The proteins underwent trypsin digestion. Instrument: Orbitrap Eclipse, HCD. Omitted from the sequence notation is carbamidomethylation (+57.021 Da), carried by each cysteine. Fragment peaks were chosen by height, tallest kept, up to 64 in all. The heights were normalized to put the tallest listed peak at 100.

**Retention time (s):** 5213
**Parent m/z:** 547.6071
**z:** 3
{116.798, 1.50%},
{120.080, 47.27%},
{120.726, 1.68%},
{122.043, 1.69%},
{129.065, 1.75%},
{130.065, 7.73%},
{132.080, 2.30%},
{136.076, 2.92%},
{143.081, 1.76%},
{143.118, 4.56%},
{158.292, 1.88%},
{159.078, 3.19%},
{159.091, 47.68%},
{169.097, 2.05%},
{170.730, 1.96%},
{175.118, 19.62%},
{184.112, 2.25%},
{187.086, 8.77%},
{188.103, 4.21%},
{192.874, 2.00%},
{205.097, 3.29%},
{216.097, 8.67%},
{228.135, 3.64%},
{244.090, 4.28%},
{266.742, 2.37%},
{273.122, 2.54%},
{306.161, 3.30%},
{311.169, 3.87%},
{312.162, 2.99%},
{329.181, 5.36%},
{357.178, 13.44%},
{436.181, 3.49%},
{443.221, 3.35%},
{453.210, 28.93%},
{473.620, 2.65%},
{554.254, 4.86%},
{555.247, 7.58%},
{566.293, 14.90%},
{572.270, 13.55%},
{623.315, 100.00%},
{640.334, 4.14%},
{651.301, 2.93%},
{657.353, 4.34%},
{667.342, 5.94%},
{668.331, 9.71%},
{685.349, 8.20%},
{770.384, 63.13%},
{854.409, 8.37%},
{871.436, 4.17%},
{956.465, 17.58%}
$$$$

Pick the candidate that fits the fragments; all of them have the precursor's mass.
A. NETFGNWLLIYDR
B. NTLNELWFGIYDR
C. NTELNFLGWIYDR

It is B, NTLNELWFGIYDR. The matched b and y ions number 4 for A, 13 for B and 5 for C.

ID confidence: secure
Fragment assignments: 175.118: y1 +R, 453.210: y3 +YD, 566.293: y4 +I, 623.315: y5 +G, 312.162: y5²⁺, 770.384: y6 +F, 956.465: y7 +W, 216.097: b2 +NT, 329.181: b3 +L, 443.221: b4 +N, 572.270: b5 +E, 685.349: b6 +L, 871.436: b7 +W, 273.122: y2-NH3, 436.181: y3-NH3, 311.169: b3-H2O, 554.254: b5-H2O, 555.247: b5-NH3, 667.342: b6-H2O, 668.331: b6-NH3, 854.409: b7-NH3, 188.103: a2, 657.353: a6, 205.097: int FG, 228.135: int LN, 244.090: int NE, 357.178: int LNE, 120.080: immonium F, 136.076: immonium Y, 159.091: immonium W